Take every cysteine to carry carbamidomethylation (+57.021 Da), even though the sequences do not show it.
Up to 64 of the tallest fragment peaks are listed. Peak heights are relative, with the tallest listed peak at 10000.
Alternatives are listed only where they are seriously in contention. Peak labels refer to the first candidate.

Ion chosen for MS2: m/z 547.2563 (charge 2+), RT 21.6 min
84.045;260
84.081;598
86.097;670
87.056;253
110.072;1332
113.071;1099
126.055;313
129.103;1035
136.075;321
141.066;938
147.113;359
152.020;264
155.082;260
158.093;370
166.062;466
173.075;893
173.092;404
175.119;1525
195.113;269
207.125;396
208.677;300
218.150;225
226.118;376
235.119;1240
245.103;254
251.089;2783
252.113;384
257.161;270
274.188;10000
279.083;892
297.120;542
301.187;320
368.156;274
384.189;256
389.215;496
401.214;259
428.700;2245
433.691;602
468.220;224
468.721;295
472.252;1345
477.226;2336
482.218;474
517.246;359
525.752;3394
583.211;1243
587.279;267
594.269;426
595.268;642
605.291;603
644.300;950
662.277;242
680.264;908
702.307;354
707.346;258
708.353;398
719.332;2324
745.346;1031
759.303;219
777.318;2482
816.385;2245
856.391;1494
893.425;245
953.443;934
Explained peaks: 87.056 = imm(N); 110.072 = imm(H); 113.071 = a1; 141.066 = b1; 158.093 = y1-NH3; 175.119 = y1; 207.125 = internal PH-CO; 235.119 = internal PH; 257.161 = y2-NH3; 274.188 = y2; 389.215 = y3; 428.700 = y7^2; 468.220 = y8-H2O^2; 477.226 = y8^2; 587.279 = y5-H2O; 605.291 = y5; 680.264 = internal PHNTDD; 702.307 = y6-NH3; 719.332 = y6; 856.391 = y7; 953.443 = y8
Proposed sequence: [+43.0058]-PPHNTDDVR (strong, 90%)
PTMs: carbamylation on the N-terminus | Calculated mass: 1092.4948 Da | Intensity explained: 50% | Cleavages seen: 7 of 8 | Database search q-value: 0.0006 | Observed mass: 1092.498 Da | Stretches of unproven order: T5-D6

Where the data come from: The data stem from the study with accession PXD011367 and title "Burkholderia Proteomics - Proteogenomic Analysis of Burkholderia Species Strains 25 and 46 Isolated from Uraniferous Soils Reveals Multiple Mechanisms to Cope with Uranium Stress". Sample source (organism): Burkholderia sp. H5.7(2011). Digestion was done with trypsin. The instrument used was Q Exactive.